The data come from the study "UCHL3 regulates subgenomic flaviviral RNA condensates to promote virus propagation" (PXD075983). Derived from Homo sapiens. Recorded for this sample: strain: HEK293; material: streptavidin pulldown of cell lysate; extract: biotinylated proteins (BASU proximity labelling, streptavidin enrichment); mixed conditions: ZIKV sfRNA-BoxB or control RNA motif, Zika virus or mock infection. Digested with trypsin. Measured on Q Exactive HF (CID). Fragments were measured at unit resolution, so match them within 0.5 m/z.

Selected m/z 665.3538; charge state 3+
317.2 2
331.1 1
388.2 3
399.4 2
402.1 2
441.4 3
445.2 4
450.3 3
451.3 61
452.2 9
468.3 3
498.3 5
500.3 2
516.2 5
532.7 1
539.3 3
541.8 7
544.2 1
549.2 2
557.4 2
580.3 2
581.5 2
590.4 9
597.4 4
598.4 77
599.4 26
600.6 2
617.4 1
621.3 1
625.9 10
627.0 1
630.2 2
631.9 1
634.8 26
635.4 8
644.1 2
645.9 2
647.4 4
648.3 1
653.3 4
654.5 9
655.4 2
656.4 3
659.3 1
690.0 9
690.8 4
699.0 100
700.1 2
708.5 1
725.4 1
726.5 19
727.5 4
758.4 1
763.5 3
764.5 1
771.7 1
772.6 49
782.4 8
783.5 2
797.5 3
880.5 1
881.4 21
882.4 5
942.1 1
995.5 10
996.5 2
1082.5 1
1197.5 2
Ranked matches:
- (+304.21)-YANEVNSDAGAFK(+304.21) (0.99)
Theoretical neutral mass: 1993.0402 Da
Share of listed intensity explained: 81%
Cleavages seen: 11 of 12
Protein match: Signal recognition particle subunit SRP68 (SRP68, Q9UHB9)
Position in protein: 492-504
Organism: Homo sapiens
Observed mass: 1993.040 Da
Order taken from the database: G10-A11
Ion assignments:
* 451.3 = y1+
* 598.4 = y2+
* 726.5 = y4+
* 797.5 = y5+
* 468.3 = b1+
* 539.3 = b2+
* 653.3 = b3+
* 782.4 = b4+
* 881.4 = b5+
* 995.5 = b6+
* 498.3 = b6++
* 1082.5 = b7+
* 541.8 = b7++
* 1197.5 = b8+
* 634.8 = b9++
* 699.0 = b11++
* 772.6 = b12++
* 580.3 = y2-H2O+
* 590.4 = b8-H2O++
* 625.9 = b9-H2O++
* 654.5 = b10-H2O++
* 690.0 = b11-H2O++
* 763.5 = b12-H2O++
* 452.2 = y1+ M+1
* 727.5 = y4+ M+1
* 783.5 = b4+ M+1
* 882.4 = b5+ M+1
* 996.5 = b6+ M+1